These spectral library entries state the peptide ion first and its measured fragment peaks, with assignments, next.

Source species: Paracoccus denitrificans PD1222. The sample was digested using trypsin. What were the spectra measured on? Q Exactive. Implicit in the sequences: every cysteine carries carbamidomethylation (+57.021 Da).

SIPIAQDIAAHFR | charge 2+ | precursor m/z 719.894
101.072 1 Imm-Q
104.054 5
105.067 1
110.072 4 Imm-H
120.081 3 Imm-F
126.043 1
128.107 4
129.103 4
136.076 8
143.069 3
143.118 1
147.113 1
157.133 2 internal IA-CO
159.077 1
169.097 2
171.064 3
171.113 1
173.129 58 a(2)
175.119 16 y(1)
183.076 3
183.150 100 internal IP-CO
185.129 1 internal IA
185.166 2
197.128 1
199.180 5
200.104 6 internal AQ
201.124 17 b(2)
207.113 5
211.144 54 internal IP
213.160 1
227.175 7
235.108 3
235.144 1
244.093 1 internal QD
246.156 2
277.156 1
282.182 28 internal PIA
294.181 1
298.177 9 b(3)
299.207 5
315.130 5 internal AQD
322.187 11 y(2)
351.203 3
369.214 1
382.244 1
410.240 9 internal PIAQ
411.254 1
428.213 1 internal IAQD
458.308 3
459.247 12 y(3)
464.285 1 b(5)-H2O
470.245 3 y(8)-H2O++
479.253 4 y(8)++
497.252 1
507.258 2
514.769 16 y(9)++
525.267 13 internal PIAQD
530.285 16 y(4)
571.307 4 y(10)++
571.811 4 y(10)++ 13C
586.367 2
595.391 8
601.321 28 y(5)
603.341 3
610.357 2 b(6)
610.830 1 y(11)-H2O++
611.327 3 y(11)-NH3++
619.836 64 y(11)++
620.236 1
638.351 2 internal PIAQDI
657.406 6
697.392 1
705.415 1
714.406 24 y(6)
746.136 1
770.490 5
812.405 1 y(7)-NH3
829.432 32 y(7)
865.497 1
869.561 1
877.428 2
879.431 1
887.442 1
917.485 1
940.468 5 y(8)-NH3
957.490 29 y(8)
1011.492 7
1023.569 1
1028.529 71 y(9)
1064.538 1
1141.607 10 y(10)
1238.394 1
1238.665 29 y(11)
Estimated probability: 0.99

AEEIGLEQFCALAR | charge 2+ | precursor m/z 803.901
120.081 12 Imm-F
129.066 1
136.076 11
143.118 10 internal IG-CO
155.082 9
171.113 12 internal IG
173.092 32 a(2)
175.119 23 y(1)
197.130 7
201.087 91 b(2)
215.139 13 internal EI-CO
218.059 2
225.123 1 internal EI-H2O
229.120 2
231.113 6
242.151 4
243.134 7 internal EI
246.157 14 y(2)
249.124 14
251.103 4
258.109 5 internal EQ
259.112 14
260.112 2
265.118 6
269.151 1
277.118 4
278.116 1
282.145 2 internal EIG-H2O
288.135 5
288.203 37
293.113 4
300.155 9 internal EIG
302.136 2 a(3)
312.120 4 b(3)-H2O
316.128 5
330.130 75 b(3)
334.140 12
354.165 2 internal EEI-H2O
359.241 11 y(3)
365.128 2
367.235 5
371.193 5 internal LEQ
372.177 2 internal EEI
382.162 1
387.153 7
395.227 5
397.211 2
398.192 2
401.218 7
411.187 2
415.220 5 a(4)
419.229 2
425.205 1 b(4)-H2O
429.210 5
430.279 8 y(4)
443.214 5 b(4)
448.167 2
460.253 1
472.239 4 a(5)
482.225 2 b(5)-H2O
490.261 2
500.238 10 b(5)
501.233 1
516.245 2
524.281 2
544.244 4
576.294 2
585.323 2 a(6)
590.309 17 y(5)
595.302 2
613.322 5 b(6)
679.317 2
688.364 2
706.319 2
707.313 1
718.357 35
737.376 24 y(6)
789.407 6
848.409 6 y(7)-NH3
865.436 36 y(7)
881.420 20
976.466 2 y(8)-H2O
977.471 4
994.480 60 y(8)
1016.531 4
1030.576 2
1044.489 10
1087.580 2
1107.565 22 y(9)
1136.563 6
1137.585 2
1146.575 2 y(10)-H2O
1147.566 5 y(10)-NH3
1158.530 4
1159.518 21 b(10)-H2O
1164.585 100 y(10)
1202.600 6
1277.671 14 y(11)
1329.630 7
1406.718 7 y(12)
Estimated probability: 0.99